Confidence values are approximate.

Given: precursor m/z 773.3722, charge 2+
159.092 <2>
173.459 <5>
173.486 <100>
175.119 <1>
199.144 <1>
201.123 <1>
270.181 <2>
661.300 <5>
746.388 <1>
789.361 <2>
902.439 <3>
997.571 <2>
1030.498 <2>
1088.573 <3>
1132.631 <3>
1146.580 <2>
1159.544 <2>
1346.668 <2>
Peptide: LSWEQLQPC(+58.01)LDR
Confidence: 90%
Molecular formula: C67H104N18O22S; Calculated monoisotopic mass: 1544.7293 Da; Mass error: +0.3 ppm; Intensity explained: 13%; Order not fixed by the main ion series: L1-S2, P8-D11
Fragment matches:
| m/z | ion |
|---|---|
| 159.092 | immonium W |
| 175.119 | y1 |
| 201.123 | b2 |
| 661.300 | y5 |
| 789.361 | y6 |
| 902.439 | y7 |
| 1030.498 | y8 |
| 1159.544 | y9 |

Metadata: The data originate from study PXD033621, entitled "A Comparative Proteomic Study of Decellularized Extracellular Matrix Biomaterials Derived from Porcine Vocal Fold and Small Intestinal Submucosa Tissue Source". The sample under study is from Sus scrofa. Conditions of this sample: material: vocal fold; treatment: decellularized. Digest: trypsin. Spectra were acquired on Orbitrap Fusion.